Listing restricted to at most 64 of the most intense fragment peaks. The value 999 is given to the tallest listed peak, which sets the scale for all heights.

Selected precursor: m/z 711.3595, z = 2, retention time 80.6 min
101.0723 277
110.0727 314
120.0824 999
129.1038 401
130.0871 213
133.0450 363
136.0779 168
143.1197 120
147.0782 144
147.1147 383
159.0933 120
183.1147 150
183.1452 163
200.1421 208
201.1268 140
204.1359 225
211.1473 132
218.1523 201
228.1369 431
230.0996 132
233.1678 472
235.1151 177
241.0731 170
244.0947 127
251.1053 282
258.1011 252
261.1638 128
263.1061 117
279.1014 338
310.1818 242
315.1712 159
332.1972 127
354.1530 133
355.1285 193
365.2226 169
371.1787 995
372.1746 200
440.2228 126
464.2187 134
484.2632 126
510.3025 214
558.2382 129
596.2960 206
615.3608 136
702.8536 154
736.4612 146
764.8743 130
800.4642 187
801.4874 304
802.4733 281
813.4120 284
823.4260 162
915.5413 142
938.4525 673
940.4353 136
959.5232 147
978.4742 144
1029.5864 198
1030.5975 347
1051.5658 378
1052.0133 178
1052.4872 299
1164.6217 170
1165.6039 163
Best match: C(+57.02)PLIDNIC(+57.02)AFAK
Match probability: 99%
Modified residues: carbamidomethylation on C1 and carbamidomethylation on C8
Calculated mass: 1420.6843 Da
Error: +14.2 ppm
Backbone bonds with an ion: 8 of 11
Protein match: Long-chain-fatty-acid--CoA ligase 4 (ACSL4, O60488)
Protein's organism: Homo sapiens
Observed mass: 1420.704 Da
Termini: one end was not made by the enzyme
Fragment matches: [(120.0824, "imm(F)"), (371.1787, "b3"), (938.4525, "y8"), (129.1038, "y1-H2O"), (147.1147, "y1"), (133.0450, "a1"), (130.0871, "y1-NH3"), (200.1421, "y2-H2O"), (596.2960, "y5"), (218.1523, "y2"), (1164.6217, "y10"), (365.2226, "y3"), (823.4260, "y7"), (201.1268, "y2-NH3"), (230.0996, "a2"), (484.2632, "b4")]

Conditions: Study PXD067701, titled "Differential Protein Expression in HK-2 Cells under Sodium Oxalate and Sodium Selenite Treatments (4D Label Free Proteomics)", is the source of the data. Material from Homo sapiens was analysed. Recorded for this sample: strain: HK-2; material: cells; treatment: sodium oxalate. Protein cleavage by trypsin. Which instrument and fragmentation? Q Exactive and HCD.